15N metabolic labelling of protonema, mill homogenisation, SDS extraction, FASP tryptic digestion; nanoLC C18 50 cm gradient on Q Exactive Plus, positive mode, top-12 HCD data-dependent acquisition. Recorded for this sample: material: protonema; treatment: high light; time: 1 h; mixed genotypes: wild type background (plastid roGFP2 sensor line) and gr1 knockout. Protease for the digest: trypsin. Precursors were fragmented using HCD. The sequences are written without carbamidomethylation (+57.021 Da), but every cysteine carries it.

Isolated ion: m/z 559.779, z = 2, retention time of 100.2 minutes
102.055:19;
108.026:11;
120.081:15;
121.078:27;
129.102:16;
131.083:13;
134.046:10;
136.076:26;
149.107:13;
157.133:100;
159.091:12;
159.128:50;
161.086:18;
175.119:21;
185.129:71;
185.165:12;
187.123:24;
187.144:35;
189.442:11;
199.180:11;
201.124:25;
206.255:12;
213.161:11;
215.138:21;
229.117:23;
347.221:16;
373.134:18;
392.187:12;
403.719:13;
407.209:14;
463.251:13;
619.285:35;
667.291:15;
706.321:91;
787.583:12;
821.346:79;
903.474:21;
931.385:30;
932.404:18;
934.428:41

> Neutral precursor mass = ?
1117.543 Da, i.e. (m/z − 1.00728) × 2.

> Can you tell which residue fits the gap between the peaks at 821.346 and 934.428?
The distance between the peaks is 113.082, which fits the residue mass of leucine or isoleucine (L/I), 113.084.

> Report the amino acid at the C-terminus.
The residue is arginine (R).

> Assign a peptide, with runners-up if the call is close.
- ALIDSPDMTR (confidence 99%)

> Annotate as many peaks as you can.
157.13 is a2; 175.12 is y1; 185.13 is b2; 201.12 is internal ID-CO; 229.12 is internal ID; 407.21 is y3; 619.29 is y5; 706.32 is y6; 821.35 is y7; 934.43 is y8

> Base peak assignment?
The annotation at m/z 157.133 is a2, which stands for the first 2 residues (AL), charge 1+, minus CO.

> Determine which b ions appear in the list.
b2.